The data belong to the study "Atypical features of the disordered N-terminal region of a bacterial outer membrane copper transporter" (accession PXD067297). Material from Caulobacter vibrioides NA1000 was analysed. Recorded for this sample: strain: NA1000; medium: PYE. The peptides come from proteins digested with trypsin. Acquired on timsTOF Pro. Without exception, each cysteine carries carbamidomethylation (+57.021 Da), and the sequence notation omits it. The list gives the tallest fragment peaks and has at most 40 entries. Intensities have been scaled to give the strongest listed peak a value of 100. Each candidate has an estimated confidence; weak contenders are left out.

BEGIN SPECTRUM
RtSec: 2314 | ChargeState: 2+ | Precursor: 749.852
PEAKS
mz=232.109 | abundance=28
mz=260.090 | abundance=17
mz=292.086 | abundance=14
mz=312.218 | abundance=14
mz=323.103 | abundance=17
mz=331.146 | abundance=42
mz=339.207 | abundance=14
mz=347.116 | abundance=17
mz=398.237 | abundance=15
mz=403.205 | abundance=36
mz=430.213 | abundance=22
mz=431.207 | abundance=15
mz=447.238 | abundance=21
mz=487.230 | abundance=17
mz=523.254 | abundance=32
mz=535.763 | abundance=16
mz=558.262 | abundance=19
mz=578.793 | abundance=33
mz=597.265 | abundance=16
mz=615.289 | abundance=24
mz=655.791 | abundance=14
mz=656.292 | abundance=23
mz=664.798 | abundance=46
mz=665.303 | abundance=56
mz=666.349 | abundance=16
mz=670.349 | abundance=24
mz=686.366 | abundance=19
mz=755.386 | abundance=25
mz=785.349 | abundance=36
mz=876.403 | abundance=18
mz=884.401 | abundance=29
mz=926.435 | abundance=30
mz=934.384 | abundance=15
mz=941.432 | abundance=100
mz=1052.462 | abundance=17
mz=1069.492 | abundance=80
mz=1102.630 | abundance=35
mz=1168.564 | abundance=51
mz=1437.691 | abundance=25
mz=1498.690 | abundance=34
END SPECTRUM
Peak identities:
b3	331.146
b4	430.213
internal VCVQ	487.230
y5	523.254
b5	558.262
b6	615.289
y12-H2O(2+)	655.791
y12-NH3(2+)	656.292
y12(2+)	664.798
y12(2+)+i	665.303
y7	785.349
y8	884.401
y9	941.432
y10-NH3	1052.462
y10	1069.492
y11	1168.564
prec	1498.690
Candidates, best first: {"AVCVQGVDFGFDGK": 0.99}
Modified residues: only the fixed ones; Elemental formula: C66H99N17O21S; Share of listed intensity explained: 57%; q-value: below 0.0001; Precursor neutral mass: 1497.689 Da; Stretches of unproven order: A1-V2, D8-F9, G10-K14